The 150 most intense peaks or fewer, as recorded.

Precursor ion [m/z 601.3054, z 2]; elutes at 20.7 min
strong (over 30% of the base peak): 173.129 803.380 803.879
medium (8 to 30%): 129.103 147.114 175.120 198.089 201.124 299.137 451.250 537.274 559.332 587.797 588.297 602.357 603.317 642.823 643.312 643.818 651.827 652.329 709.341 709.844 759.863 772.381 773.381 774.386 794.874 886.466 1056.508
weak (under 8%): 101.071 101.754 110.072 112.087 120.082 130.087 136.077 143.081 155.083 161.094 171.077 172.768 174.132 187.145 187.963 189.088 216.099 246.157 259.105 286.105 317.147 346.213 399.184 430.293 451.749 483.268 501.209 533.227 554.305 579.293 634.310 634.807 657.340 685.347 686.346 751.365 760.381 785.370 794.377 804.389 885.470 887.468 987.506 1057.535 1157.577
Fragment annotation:
  110.072 H immonium
  129.103 y1-H2O
  130.087 y1-NH3
  147.114 y1
  198.089 b3-H2O
  201.124 y2-NH3
  216.099 b3
  299.137 b4-H2O
  317.147 b4
  346.213 y4
  483.268 y5
  537.274 y6-NH3
  554.305 y6
  685.347 y7
  772.381 y8
  885.470 y9
  1057.535 y11
Candidates, best first:
1. GSATLSMAHAGAK 99%
Theoretical neutral mass: 1200.5921 Da | Precursor error: +3.4 ppm | Cleavages seen: 9 of 12 | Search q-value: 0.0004 | Protein match: Malate dehydrogenase, mitochondrial (MDH1, P17505) | Position in protein: 239-251 | Residues whose order the peaks leave open: G1-S2, A10-A12

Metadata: Species of origin: Saccharomyces cerevisiae. The sample: material: mitochondria; genotype: wild type; method: Orbitrap Exploris 480, DDA positive mode. Protease for the digest: trypsin. Ion dissociation was performed by HCD.